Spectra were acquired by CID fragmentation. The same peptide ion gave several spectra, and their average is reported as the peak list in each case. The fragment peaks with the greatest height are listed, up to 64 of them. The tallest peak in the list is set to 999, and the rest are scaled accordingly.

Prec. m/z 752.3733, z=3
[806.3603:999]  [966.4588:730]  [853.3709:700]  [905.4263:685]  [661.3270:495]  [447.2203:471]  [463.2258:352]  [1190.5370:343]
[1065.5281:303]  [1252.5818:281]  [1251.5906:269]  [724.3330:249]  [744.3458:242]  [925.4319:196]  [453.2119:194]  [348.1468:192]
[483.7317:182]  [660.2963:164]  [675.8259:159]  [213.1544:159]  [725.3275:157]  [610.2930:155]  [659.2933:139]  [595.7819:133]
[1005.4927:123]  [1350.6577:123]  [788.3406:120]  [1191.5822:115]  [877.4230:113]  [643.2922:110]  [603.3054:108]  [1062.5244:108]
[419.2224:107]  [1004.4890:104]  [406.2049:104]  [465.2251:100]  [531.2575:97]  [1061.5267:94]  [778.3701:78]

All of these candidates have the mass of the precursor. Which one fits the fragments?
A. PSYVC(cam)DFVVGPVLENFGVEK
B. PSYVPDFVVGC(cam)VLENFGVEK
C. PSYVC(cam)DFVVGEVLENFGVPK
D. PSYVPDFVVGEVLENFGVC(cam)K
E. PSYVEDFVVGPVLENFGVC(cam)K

D, peptide PSYVPDFVVGEVLENFGVC(cam)K. Per candidate, the matched b and y ions number 2 for A, 10 for B, 2 for C, 19 for D and 11 for E.

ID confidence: high, 99%
Assigned peaks: 213.15 internal-VL, 348.15 b3, 406.20 y3, 419.22 a4, 447.22 b4, 463.23 y4, 483.73 y8 2+, 610.29 y5, 659.29 b6, 675.83 y12 2+, 724.33 y6, 725.33 y6 isotope, 778.37 a7, 788.34 b7-H2O, 806.36 b7, 853.37 y7, 877.42 a8, 905.43 b8, 966.46 y8, 1004.49 b9, 1005.49 b9 isotope, 1061.53 b10, 1062.52 b10 isotope, 1065.53 y9, 1190.54 b11, 1251.59 y11, 1252.58 y11 isotope, 1350.66 y12